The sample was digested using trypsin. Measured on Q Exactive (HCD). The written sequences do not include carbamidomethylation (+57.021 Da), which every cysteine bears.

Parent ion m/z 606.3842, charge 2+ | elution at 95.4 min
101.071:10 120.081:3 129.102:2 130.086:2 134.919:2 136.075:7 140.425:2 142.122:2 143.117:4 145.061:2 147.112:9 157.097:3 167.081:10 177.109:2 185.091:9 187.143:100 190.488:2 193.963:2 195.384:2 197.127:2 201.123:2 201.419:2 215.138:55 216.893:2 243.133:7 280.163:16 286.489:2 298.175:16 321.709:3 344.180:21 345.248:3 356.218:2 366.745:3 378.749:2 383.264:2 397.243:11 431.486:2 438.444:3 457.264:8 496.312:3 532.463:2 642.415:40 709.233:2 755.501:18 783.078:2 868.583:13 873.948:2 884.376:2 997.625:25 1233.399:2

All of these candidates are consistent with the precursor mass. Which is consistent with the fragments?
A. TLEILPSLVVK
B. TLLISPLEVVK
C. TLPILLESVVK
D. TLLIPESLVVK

A (TLEILPSLVVK).

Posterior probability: 0.99
Annotated peaks: 147.112 = y1 | 345.248 = y3 | 642.415 = y6 | 321.709 = y6++ | 755.501 = y7 | 868.583 = y8 | 997.625 = y9 | 215.138 = b2 | 344.180 = b3 | 457.264 = b4 | 129.102 = y1-H2O | 130.086 = y1-NH3 | 197.127 = b2-H2O | 187.143 = a2 | 157.097 = int. PS-CO | 167.081 = int. PS-H2O | 185.091 = int. PS | 201.123 = int. SL | 243.133 = int. LE | 280.163 = int. LPS-H2O | 298.175 = int. LPS | 356.218 = int. LEI | 397.243 = int. PSLV | 496.312 = int. PSLVV